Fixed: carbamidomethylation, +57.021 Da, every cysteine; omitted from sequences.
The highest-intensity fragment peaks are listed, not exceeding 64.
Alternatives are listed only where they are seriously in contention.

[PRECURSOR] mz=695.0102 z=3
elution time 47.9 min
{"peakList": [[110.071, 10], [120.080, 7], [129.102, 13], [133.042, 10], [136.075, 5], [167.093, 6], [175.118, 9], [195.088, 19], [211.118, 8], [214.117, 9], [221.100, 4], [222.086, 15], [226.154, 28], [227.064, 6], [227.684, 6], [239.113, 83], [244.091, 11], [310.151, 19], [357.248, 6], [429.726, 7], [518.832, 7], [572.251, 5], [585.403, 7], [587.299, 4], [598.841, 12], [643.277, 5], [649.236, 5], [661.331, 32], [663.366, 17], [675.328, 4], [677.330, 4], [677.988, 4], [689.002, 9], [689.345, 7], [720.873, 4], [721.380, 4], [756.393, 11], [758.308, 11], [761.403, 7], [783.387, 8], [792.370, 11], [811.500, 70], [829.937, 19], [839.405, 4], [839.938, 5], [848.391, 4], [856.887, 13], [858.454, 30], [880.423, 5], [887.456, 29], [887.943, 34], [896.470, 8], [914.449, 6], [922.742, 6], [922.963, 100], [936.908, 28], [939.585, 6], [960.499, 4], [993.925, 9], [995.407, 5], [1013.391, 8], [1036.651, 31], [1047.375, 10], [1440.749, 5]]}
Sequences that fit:
  THADFADECPKPELLAIR - secure
Formula: C91H143N25O29S; Calculated monoisotopic mass: 2082.0204 Da; Matched intensity: 65%; Bond coverage: 13 of 17; Species: Homo sapiens; Stretches of unproven order: P12-E13, L14-I17
Peak annotations: 110.071 Imm-H, 120.080 Imm-F, 133.042 Imm-C(cam), 175.118 y(1), 211.118 a(2), 221.100 b(2)-H2O, 226.154 internal PK, 239.113 b(2), 310.151 b(3), 518.832 y(9)^2+, 572.251 b(5), 585.403 y(5), 598.841 y(10)^2+, 643.277 b(6), 661.331 y(17)^3+, 663.366 y(11)^2+, 689.002 precursor-H2O^3+, 689.345 precursor-NH3^3+, 720.873 y(12)^2+, 721.380 y(12)^2+ isotope, 756.393 y(13)^2+, 758.308 b(7), 811.500 y(7), 829.937 y(14)^2+, 887.456 y(15)^2+, 914.449 y(16)-NH3^2+, 922.963 y(16)^2+, 939.585 y(8), 1036.651 y(9), 1047.375 b(9), 1440.749 y(12)

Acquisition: The sample comes from Homo sapiens. Proteomic analysis of colon biopsy tissue from ulcerative colitis patients, comparing responders and non-responders to infliximab, and severe versus mild disease without infliximab history. The aim is to identify candidate drug targets and predictors of non-response to infliximab. Sample conditions: material: colon biopsy tissue; clinical group: severe ulcerative colitis; treatment: none (no infliximab history). Digestion enzyme: trypsin. Spectra were acquired by HCD fragmentation; the instrument was Orbitrap Exploris 480.